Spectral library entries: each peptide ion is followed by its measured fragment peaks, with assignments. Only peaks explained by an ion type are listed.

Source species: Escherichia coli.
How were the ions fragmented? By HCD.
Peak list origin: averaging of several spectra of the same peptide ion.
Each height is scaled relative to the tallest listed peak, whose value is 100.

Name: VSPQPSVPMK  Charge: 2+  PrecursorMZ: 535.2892
84.045,"5" (immonium Q-NH3)
84.081,"10" (immonium K-NH3)
101.071,"10" (immonium Q)
129.102,"15" (y1-H2O)
130.086,"10" (y1-NH3)
147.113,"18" (y1)
159.113,"25" (a2)
187.108,"17" (b2)
201.105,"2" (int(PM-CO))
229.100,"3" (int(PM))
266.150,"3" (b3-H2O)
278.153,"3" (y2)
357.195,"3" (y3-H2O)
375.206,"47" (y3)
384.707,"4" (y7-H2O++)
433.726,"6" (y8-NH3++)
442.239,"19" (y8++)
474.273,"3" (y4)
491.260,"3" (b5-H2O)
640.346,"2" (y6-H2O)
658.359,"100" (y6)
769.391,"5" (y7-NH3)
786.416,"2" (y7)
883.466,"4" (y8)
Match confidence: 99%

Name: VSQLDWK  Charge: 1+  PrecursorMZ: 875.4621
72.081,"21" (immonium V)
84.045,"11" (immonium Q-NH3)
84.081,"8" (immonium K-NH3)
86.097,"2" (immonium L/I)
101.071,"86" (immonium Q)
129.102,"17" (y1-H2O)
147.113,"25" (y1)
159.091,"23" (immonium W)
187.107,"4" (b2)
216.098,"18" (int(SQ))
242.149,"6" (int(QL))
302.114,"5" (int(DW))
315.165,"26" (b3)
329.181,"7" (int(SQL))
333.192,"100" (y2)
357.177,"18" (int(QLD))
400.255,"3" (a4)
428.251,"8" (b4)
430.205,"3" (y3-H2O)
444.209,"18" (int(SQLD))
448.219,"32" (y3)
525.263,"4" (b5-H2O)
543.278,"23" (b5)
561.300,"16" (y4)
689.354,"4" (y5)
729.355,"2" (b6)
776.391,"5" (y6)
Match confidence: 99%

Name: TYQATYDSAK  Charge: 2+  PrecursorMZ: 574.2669
84.045,"21" (immonium Q-NH3)
84.081,"18" (immonium K-NH3)
101.071,"46" (immonium Q)
129.102,"27" (y1-H2O)
130.086,"10" (y1-NH3)
136.076,"57" (immonium Y)
147.113,"19" (y1)
218.150,"6" (y2)
237.123,"100" (a2)
265.118,"13" (b2)
292.129,"6" (int(YQ))
305.182,"12" (y3)
420.207,"7" (y4)
583.271,"6" (y5)
684.318,"7" (y6)
755.355,"15" (y7)
865.396,"2" (y8-H2O)
866.386,"15" (y8-NH3)
883.415,"8" (y8)
Match confidence: 99%